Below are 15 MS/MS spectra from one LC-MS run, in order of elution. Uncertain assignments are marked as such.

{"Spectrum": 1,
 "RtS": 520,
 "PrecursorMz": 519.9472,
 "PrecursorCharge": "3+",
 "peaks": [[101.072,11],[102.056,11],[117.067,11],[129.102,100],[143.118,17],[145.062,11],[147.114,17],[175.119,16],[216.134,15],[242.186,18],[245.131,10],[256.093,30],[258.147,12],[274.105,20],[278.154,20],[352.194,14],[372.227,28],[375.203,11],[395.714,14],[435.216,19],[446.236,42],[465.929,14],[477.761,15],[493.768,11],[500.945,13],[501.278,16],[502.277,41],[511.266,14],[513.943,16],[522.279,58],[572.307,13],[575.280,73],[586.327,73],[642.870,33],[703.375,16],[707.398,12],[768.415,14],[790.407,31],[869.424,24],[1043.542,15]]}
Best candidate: GSEIKGPVSKEAAER - 0.99
Fragment assignments: 102.06: immonium E, 117.07: a2, 145.06: b2, 175.12: y1, 216.13: internal SK, 242.19: internal IK, 256.09: b3-18, 258.15: b5^2+, 274.11: b3, 352.19: y6^2+, 375.20: y3, 446.24: y4, 493.77: y9^2+, 513.94: precursor-18^3+, 522.28: y10^2+, 572.31: b6, 575.28: y5, 586.33: y11^2+, 642.87: y12^2+, 703.38: y6, 707.40: y13^2+, 790.41: y7, 1043.54: y10

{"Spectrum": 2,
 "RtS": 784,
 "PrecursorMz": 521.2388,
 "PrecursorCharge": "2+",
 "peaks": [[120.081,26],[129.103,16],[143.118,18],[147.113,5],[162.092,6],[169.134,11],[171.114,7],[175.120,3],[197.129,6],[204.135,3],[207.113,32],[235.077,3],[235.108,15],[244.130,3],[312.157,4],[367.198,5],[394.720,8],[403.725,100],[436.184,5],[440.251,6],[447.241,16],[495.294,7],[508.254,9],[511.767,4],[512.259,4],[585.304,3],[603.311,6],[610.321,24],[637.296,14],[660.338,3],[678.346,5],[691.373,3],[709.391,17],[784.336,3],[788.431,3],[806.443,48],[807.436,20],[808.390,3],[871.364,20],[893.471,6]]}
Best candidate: AVSM(+15.99)EGFER - 0.99
Fragment assignments: 120.08: immonium F, 143.12: a2, 171.11: b2, 175.12: y1, 436.18: y7^2+, 508.25: y4, 637.30: y5, 784.34: y6, 871.36: y7

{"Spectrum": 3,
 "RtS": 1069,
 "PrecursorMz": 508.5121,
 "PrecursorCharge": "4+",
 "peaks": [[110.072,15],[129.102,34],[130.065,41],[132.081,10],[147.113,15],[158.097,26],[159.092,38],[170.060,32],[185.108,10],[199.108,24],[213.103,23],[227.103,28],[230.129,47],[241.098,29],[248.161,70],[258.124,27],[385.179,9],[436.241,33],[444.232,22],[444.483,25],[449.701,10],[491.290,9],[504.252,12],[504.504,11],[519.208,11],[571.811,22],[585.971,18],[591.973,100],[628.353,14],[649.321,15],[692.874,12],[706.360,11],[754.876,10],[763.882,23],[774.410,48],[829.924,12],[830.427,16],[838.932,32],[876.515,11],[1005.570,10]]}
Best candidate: WAPEYEIHEASKVKDTK - 0.99
Fragment assignments: 110.07: immonium H, 129.10: y1-18, 147.11: y1, 159.09: immonium W, 199.11: internal PE-28, 227.10: internal PE, 230.13: a2, 248.16: y2, 258.12: b2, 444.23: y15^4+, 444.48: y15^4+ 13C, 491.29: y4, 504.25: precursor-17^4+, 504.50: precursor-17^4+ 13C, 519.21: internal PEYE, 571.81: y10^2+, 591.97: y15^3+, 628.35: y11^2+, 692.87: y12^2+, 774.41: y13^2+, 829.92: y14-18^2+, 830.43: y14-17^2+, 838.93: y14^2+, 876.52: y8, 1005.57: y9

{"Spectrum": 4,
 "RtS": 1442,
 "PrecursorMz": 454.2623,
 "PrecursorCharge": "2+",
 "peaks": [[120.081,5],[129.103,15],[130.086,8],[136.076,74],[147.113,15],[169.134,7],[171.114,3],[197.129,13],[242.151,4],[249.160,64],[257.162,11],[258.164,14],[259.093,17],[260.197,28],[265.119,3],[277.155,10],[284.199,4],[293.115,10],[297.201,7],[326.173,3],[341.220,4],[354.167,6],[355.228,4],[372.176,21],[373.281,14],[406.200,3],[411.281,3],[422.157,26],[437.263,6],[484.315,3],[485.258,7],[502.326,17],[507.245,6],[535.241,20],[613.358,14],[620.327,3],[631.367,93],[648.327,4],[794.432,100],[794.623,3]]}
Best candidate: LYEEILK - 0.99
Fragment assignments: 129.10: y1-18, 130.09: y1-17, 136.08: immonium Y, 147.11: y1, 249.16: a2, 259.09: internal EE, 260.20: y2, 265.12: internal YE-28, 277.16: b2, 293.12: internal YE, 354.17: internal EEI-18, 372.18: internal EEI, 373.28: y3, 406.20: b3, 422.16: internal YEE, 484.32: y4-18, 485.26: internal EEIL, 502.33: y4, 507.25: a4, 535.24: b4, 613.36: y5-18, 620.33: a5, 631.37: y5, 648.33: b5, 794.43: y6

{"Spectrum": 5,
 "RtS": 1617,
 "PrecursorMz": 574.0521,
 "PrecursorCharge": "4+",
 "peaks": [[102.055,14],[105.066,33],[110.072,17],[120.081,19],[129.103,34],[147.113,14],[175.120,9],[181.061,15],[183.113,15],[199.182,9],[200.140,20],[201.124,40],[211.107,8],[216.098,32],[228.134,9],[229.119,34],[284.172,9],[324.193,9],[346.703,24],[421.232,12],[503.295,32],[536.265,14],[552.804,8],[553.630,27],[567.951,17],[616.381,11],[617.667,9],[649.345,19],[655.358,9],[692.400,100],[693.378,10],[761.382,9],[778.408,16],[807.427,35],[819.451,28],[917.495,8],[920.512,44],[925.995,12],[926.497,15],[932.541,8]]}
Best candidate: SQNLDDFDKGKLIGIIDHHK - 0.90
Fragment assignments: 110.07: immonium H, 120.08: immonium F, 129.10: y1-18, 147.11: y1, 216.10: b2, 284.17: y2, 421.23: y3, 536.27: y4, 617.67: y16^3+, 649.35: y5, 655.36: y17^3+, 693.38: y18^3+, 819.45: y7, 926.00: y16^2+, 926.50: y16^2+ 13C, 932.54: y8

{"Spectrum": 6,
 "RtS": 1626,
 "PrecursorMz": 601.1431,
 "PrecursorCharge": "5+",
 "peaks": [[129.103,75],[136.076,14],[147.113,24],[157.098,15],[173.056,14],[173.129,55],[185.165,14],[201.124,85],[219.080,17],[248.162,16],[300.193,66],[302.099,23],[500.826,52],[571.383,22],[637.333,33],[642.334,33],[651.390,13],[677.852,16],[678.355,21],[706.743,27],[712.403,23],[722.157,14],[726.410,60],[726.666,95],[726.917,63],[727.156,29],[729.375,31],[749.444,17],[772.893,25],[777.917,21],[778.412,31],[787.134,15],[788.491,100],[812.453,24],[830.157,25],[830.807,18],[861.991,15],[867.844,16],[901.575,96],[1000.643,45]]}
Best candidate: VGDELEIKPGIKVTEGNKTHWVPIITK - 0.90
Fragment assignments: 129.10: a2, 147.11: y1, 157.10: b2, 248.16: y2, 302.10: internal GDE, 571.38: y5, 706.74: y19^3+, 749.44: y20^3+, 787.13: y21^3+, 812.45: y14^2+, 830.16: y22^3+, 861.99: y15^2+, 867.84: y23^3+

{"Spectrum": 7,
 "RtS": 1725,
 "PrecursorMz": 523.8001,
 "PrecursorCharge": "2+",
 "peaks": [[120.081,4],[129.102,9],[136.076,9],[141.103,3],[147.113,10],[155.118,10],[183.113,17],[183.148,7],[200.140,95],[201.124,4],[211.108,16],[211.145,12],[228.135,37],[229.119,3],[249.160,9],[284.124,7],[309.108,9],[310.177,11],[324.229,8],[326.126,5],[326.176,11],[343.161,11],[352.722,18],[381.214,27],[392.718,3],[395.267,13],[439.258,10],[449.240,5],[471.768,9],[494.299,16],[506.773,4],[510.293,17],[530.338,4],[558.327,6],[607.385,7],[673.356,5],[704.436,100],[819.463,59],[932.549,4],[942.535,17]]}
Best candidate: NLDPLIAYK - 0.99
Fragment assignments: 129.10: y1-18, 136.08: immonium Y, 147.11: y1, 183.15: internal PL-28, 200.14: a2, 201.12: internal LD-28, 211.11: b2-17, 211.15: internal PL, 228.14: b2, 229.12: internal LD, 310.18: y2, 324.23: internal PLI, 343.16: b3, 352.72: y6^2+, 381.21: y3, 395.27: internal PLIA, 439.26: internal LDPL, 494.30: y4, 558.33: internal PLIAY, 607.39: y5, 704.44: y6, 819.46: y7, 932.55: y8

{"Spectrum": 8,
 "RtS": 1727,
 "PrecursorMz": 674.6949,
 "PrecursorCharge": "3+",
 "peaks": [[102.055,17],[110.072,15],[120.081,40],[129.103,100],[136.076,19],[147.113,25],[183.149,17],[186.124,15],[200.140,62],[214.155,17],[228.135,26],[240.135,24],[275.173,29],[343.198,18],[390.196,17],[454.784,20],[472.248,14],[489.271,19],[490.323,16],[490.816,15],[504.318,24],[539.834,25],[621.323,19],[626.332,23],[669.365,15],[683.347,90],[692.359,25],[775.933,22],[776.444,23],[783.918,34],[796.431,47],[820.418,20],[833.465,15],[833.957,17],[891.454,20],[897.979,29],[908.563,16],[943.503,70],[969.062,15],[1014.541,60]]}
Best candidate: NIEVFQGDLFEKVNNKK - 0.90
Fragment assignments: 102.06: immonium E, 120.08: immonium F, 129.10: y1-18, 147.11: y1, 200.14: a2, 228.14: b2, 489.27: internal IEVF, 783.92: y13^2+, 833.47: y14^2+, 897.98: y15^2+

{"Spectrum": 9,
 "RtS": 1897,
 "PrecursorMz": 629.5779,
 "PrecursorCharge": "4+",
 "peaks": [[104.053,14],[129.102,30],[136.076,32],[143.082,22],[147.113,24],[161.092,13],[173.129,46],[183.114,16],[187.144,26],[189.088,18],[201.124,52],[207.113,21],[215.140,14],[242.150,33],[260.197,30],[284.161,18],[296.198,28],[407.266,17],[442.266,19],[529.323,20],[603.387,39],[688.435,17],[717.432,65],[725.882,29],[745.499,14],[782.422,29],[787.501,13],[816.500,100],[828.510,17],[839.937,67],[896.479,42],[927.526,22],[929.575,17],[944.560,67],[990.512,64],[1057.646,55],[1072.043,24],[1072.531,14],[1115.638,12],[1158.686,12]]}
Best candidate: STIAYGMIDLFDEEKREKELK - 0.90
Fragment assignments: 104.05: immonium M, 129.10: y1-18, 136.08: immonium Y, 147.11: y1, 161.09: a2, 189.09: b2, 260.20: y2, 284.16: b3-18, 725.88: y11^2+, 782.42: y12^2+, 839.94: y13^2+, 896.48: y14^2+, 990.51: y16^2+, 1072.04: y17^2+
Probably mixed in: VTLQVNPVFIK [z=2] - 201.12: b2, 407.27: y3, 442.27: b4, 603.39: y5, 717.43: y6, 816.50: y7, 944.56: y8, 1057.65: y9, 1158.69: y10

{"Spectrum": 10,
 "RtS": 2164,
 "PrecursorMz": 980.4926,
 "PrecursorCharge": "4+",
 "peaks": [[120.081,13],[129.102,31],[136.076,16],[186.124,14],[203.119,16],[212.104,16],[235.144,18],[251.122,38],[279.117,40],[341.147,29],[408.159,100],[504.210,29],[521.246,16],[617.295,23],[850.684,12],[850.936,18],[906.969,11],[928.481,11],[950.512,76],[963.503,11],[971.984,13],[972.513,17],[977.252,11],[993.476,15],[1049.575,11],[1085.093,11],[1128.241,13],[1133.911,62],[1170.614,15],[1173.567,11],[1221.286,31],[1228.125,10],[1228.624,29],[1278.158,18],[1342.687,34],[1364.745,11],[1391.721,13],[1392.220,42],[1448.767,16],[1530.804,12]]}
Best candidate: FMEIPNEYIVEVDGDSFNVKVEPVYSSGIKKEEK - 0.60
Fragment assignments: 120.08: immonium F, 129.10: y1-18, 136.08: immonium Y, 251.12: a2, 279.12: b2, 341.15: internal PNE, 408.16: b3, 504.21: internal PNEY, 521.25: b4, 617.30: internal PNEYI, 1170.61: y21^2+, 1228.13: y22^2+, 1228.62: y22^2+ 13C, 1364.75: y12, 1391.72: y25^2+

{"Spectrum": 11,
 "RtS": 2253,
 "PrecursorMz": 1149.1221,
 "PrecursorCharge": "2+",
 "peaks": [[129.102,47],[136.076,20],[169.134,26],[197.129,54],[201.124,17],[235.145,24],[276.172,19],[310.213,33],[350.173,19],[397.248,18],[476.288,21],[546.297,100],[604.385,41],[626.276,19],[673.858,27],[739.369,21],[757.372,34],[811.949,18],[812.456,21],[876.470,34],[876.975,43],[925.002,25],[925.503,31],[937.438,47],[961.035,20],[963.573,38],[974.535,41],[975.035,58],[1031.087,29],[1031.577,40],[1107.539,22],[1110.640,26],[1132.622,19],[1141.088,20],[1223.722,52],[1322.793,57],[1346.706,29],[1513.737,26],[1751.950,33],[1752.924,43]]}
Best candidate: FKTVKPYVFIVGQDEPVISM - 0.99
Fragment assignments: 136.08: immonium Y, 169.13: internal PV-28, 197.13: internal PV, 201.12: internal TV, 276.17: b2, 310.21: internal PVI, 350.17: y3, 397.25: internal PVIS, 476.29: b4, 546.30: y5, 604.39: b5, 811.95: b14^2+, 812.46: b14^2+ 13C, 876.47: b15^2+, 876.98: b15^2+ 13C, 925.00: b16^2+, 925.50: b16^2+ 13C, 963.57: b8, 974.54: b17^2+, 975.04: b17^2+ 13C, 1031.09: b18^2+, 1110.64: b9, 1223.72: b10, 1322.79: b11, 1751.95: b15

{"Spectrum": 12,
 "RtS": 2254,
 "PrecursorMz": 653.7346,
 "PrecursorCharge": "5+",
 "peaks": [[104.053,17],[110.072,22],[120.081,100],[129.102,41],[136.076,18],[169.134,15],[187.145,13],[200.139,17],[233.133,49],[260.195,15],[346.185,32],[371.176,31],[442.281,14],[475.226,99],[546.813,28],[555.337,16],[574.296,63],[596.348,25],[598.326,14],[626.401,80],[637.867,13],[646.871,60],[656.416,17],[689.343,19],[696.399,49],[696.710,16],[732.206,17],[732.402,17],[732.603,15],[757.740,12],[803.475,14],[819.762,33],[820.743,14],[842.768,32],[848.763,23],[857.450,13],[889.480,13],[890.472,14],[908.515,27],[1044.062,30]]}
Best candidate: AREQLPEEVFKDVRFEIPSADSFVEGNR - 0.90
Fragment assignments: 120.08: immonium F, 346.19: y3, 475.23: y4, 574.30: y5, 598.33: b5, 689.34: y18^3+, 757.74: b19^3+, 819.76: b21^3+, 848.76: b22^3+, 1044.06: b17^2+

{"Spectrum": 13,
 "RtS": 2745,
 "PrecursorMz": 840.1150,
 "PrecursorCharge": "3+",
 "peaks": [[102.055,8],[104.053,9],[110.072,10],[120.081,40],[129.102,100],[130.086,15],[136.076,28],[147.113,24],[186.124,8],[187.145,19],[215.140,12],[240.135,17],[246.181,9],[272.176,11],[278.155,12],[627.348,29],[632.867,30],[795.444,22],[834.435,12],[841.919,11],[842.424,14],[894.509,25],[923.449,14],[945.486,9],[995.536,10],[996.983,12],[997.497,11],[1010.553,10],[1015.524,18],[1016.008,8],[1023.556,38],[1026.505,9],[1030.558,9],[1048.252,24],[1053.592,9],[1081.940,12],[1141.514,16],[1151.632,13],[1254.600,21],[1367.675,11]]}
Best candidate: RIEEVPAVEKIIDEEYDVLMK - 0.90
Fragment assignments: 102.06: immonium E, 104.05: immonium M, 129.10: y1-18, 130.09: y1-17, 136.08: immonium Y, 147.11: y1, 278.16: y2, 627.35: b5, 632.87: b11^2+, 795.44: b7, 834.44: precursor-17^3+, 894.51: b8, 1023.56: b9, 1141.51: y9, 1254.60: y10, 1367.68: y11

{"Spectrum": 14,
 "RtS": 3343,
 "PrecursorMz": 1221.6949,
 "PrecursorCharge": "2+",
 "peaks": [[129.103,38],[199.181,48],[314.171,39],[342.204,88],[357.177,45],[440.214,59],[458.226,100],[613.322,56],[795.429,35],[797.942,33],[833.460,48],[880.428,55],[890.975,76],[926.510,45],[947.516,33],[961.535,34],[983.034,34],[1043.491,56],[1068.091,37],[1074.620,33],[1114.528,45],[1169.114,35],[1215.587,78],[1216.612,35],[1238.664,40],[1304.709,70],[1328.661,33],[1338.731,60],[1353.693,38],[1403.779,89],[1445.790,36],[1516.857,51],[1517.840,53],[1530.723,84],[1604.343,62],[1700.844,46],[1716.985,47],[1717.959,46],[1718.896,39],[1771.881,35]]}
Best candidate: LAELEGISLIVTELSTDELLKR - 0.90
Fragment assignments: 314.17: b3, 613.32: b6, 795.43: b8-18, 961.54: y8, 1074.62: y9, 1304.71: y11, 1403.78: y12, 1516.86: y13, 1716.99: y15
Probably mixed in: SPTATPLDKELAEKLADIAGISDITAYGMEMLTAK [z=3] - 357.18: b4, 458.23: b5, 880.43: y8, 1043.49: y9, 1114.53: y10, 1215.59: y11, 1328.66: y12, 1353.69: b13, 1530.72: y14

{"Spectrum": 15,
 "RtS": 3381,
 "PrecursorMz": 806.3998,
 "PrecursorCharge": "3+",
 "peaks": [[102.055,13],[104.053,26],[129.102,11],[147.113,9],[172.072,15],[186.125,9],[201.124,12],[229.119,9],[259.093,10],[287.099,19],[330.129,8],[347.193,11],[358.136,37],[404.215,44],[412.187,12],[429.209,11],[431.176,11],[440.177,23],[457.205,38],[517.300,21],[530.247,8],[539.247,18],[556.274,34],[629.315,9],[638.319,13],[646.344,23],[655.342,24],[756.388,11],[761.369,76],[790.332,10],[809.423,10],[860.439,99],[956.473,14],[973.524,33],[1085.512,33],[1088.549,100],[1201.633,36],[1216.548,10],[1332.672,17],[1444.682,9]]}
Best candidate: NGDAVVVTAEEMIDIVDELGAEK - 0.99
Fragment assignments: 102.06: immonium E, 104.05: immonium M, 129.10: y1-18, 147.11: y1, 172.07: b2, 201.12: internal VT, 229.12: internal ID, 259.09: internal EE, 287.10: b3, 330.13: internal AEE, 347.19: y3, 358.14: b4, 404.22: y4, 429.21: a5, 431.18: internal TAEE, 440.18: b5-17, 457.21: b5, 517.30: y5, 539.25: b6-17, 556.27: b6, 629.32: y6-17, 638.32: b7-17, 646.34: y6, 655.34: b7, 756.39: b8, 761.37: y7, 809.42: b9-18, 860.44: y8, 956.47: b10, 973.52: y9, 1085.51: b11, 1088.55: y10, 1201.63: y11, 1216.55: b12, 1332.67: y12

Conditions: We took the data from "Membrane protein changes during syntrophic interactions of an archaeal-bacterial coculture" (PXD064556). Species in the dataset: Nitratidesulfovibrio vulgaris str. Hildenborough and Methanococcus maripaludis S2. The sample: treatment: monoculture; material: whole cells; medium: CCMA medium, anaerobic, 37 °C; time: stationary phase. The protease used was trypsin. Data were collected with HCD fragmentation on Orbitrap Exploris 480.